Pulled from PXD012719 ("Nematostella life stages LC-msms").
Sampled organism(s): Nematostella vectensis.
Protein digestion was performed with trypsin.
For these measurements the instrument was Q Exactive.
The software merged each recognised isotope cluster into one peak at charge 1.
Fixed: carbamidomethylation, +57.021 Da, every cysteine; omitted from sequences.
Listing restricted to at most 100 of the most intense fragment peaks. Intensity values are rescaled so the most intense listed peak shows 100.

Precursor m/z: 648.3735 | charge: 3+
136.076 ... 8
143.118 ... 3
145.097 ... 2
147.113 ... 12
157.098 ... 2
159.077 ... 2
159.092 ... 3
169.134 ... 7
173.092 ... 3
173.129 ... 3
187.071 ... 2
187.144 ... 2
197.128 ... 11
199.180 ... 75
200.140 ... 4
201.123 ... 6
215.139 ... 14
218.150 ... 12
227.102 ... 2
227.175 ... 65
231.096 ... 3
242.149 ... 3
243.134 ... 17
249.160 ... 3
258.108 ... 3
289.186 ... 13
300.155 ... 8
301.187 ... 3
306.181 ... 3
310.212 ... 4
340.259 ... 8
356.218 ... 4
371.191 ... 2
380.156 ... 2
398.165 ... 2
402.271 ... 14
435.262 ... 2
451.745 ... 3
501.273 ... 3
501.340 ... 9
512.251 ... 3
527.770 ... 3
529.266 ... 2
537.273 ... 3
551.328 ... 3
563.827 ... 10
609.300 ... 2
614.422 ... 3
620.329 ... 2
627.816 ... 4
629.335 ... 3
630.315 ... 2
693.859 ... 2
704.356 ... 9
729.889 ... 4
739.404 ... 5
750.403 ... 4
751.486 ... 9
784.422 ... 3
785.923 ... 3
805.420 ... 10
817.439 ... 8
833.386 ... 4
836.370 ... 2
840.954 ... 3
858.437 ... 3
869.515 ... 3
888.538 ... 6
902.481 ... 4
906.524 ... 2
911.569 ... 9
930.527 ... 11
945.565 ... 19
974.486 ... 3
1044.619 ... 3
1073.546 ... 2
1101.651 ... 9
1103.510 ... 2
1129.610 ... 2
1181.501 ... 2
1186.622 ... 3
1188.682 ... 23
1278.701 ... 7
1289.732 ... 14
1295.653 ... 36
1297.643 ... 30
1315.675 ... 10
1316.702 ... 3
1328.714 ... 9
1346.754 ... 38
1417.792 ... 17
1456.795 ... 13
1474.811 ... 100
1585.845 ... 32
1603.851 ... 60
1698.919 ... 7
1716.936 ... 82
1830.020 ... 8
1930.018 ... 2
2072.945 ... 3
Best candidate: ILLEGAGTSGVGHHIVLAAK
Est. probability: 99%
Modified residues: none
Formula: C87H147N25O25
Mass error: -0.7 ppm
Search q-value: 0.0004
Marked peaks:
ion	m/z
y_3++	145.097
y_1	147.113
internal GV	157.098
internal GT	159.077
internal EG	187.071
a_2	199.180
y_2-H2O	200.140
y_2-NH3	201.123
internal LE-CO	215.139
y_2	218.150
b_2	227.175
internal LE	243.134
internal EGA	258.108
y_3	289.186
internal LEG	300.155
b_3	340.259
internal LLE	356.218
internal LEGA	371.191
y_4	402.271
y_5	501.340
y_11++	551.328
y_6	614.422
y_7	751.486
y_8	888.538
y_9	945.565
y_11	1101.651
y_12	1188.682
y_13	1289.732
y_14	1346.754
y_15	1417.792
y_16-H2O	1456.795
y_16	1474.811
y_17-H2O	1585.845
y_17	1603.851
y_18-H2O	1698.919
y_18	1716.936
y_19	1830.020